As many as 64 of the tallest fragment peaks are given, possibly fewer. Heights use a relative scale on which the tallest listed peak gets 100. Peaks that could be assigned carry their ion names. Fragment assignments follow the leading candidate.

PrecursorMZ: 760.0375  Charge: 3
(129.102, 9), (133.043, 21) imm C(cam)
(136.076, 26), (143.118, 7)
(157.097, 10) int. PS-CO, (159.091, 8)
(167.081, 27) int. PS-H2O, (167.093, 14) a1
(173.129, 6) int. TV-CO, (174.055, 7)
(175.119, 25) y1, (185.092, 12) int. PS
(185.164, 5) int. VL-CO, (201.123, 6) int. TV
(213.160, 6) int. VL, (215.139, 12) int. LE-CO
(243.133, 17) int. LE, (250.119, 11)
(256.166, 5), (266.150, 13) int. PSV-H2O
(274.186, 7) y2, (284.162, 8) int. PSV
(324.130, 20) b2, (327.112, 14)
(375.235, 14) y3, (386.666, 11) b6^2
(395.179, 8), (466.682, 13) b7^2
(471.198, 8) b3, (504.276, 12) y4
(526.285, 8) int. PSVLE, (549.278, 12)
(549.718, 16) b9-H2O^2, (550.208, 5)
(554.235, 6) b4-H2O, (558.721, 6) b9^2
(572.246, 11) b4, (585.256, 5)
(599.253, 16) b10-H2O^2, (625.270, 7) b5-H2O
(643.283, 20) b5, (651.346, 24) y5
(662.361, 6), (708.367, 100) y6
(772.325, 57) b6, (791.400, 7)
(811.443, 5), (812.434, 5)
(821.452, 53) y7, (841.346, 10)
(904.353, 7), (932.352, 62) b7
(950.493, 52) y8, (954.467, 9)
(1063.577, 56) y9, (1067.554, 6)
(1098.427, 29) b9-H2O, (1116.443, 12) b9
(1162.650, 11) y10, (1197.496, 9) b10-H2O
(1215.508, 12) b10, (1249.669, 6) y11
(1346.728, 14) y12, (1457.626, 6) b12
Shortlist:
1) H[Carbamidomethyl]EFTAEC[Carbamidomethyl]PSVLELGFETVR (prob. 45%)
2) [Carbamidomethyl]-HEFTAEC[Carbamidomethyl]PSVLELGFETVR (prob. 15%)
3) HE[Carbamidomethyl]FTAEC[Carbamidomethyl]PSVLELGFETVR (prob. 10%)
These differ only in where the modification sits.
Neutral mass: 2277.091 Da

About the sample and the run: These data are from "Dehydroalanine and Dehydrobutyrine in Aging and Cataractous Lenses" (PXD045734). Origin (species): Homo sapiens. Proteins were subjected to digestion with trypsin. These are HCD spectra acquired on Q Exactive.